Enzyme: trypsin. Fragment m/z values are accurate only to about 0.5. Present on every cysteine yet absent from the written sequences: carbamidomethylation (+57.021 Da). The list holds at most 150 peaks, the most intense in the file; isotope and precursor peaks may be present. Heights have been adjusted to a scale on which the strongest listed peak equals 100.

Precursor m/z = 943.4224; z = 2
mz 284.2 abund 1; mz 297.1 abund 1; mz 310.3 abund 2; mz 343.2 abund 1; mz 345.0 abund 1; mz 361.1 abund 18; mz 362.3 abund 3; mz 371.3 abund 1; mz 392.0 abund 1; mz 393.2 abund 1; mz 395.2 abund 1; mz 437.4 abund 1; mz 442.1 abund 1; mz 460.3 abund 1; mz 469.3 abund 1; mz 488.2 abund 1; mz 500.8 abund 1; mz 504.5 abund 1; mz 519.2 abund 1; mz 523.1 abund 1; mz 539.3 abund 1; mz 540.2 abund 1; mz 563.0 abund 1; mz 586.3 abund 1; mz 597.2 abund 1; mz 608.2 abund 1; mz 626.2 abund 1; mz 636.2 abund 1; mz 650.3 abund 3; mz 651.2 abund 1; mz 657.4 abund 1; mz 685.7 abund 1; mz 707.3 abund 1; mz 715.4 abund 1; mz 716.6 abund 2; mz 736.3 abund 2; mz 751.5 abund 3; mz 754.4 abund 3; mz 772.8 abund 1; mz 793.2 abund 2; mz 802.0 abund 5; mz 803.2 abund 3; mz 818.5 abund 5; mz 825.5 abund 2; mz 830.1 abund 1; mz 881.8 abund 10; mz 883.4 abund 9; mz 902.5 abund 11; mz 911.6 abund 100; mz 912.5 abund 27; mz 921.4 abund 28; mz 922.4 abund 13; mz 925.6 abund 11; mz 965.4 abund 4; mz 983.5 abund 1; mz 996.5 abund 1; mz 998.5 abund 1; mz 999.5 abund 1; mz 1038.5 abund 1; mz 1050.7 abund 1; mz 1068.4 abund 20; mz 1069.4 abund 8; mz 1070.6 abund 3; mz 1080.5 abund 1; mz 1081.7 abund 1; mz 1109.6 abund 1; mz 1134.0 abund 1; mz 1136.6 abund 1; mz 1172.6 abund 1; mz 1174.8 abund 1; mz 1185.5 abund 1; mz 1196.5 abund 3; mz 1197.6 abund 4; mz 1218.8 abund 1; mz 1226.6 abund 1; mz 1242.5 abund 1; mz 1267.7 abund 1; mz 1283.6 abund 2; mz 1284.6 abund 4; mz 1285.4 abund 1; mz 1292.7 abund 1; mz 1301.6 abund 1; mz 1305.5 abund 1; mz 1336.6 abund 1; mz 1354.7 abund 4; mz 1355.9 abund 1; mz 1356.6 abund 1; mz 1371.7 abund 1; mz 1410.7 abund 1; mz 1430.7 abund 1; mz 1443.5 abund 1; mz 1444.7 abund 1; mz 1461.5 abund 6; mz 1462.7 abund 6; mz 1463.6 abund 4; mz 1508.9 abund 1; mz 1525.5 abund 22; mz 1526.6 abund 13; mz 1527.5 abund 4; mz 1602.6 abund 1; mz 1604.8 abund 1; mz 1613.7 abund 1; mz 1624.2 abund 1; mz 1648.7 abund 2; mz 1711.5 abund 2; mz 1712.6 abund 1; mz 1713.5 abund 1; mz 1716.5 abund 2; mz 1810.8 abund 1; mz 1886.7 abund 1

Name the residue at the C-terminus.
R, arginine.

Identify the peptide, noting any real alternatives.
GPETM(ox)ASKFPSSSSDWR, probability 99%

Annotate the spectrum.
{"361.1": "y2", "362.3": "y2 M+1", "650.3": "y5", "651.2": "y5 M+1", "751.5": "y13^2", "754.4": "b15-18^2", "802.0": "y14^2", "818.5": "b8", "921.4": "y8", "922.4": "y8 M+1", "965.4": "b9", "1068.4": "y9", "1069.4": "y9 M+1", "1196.5": "y10", "1283.6": "y11", "1354.7": "y12", "1355.9": "y12 M+1", "1525.5": "b15", "1526.6": "b15 M+1"}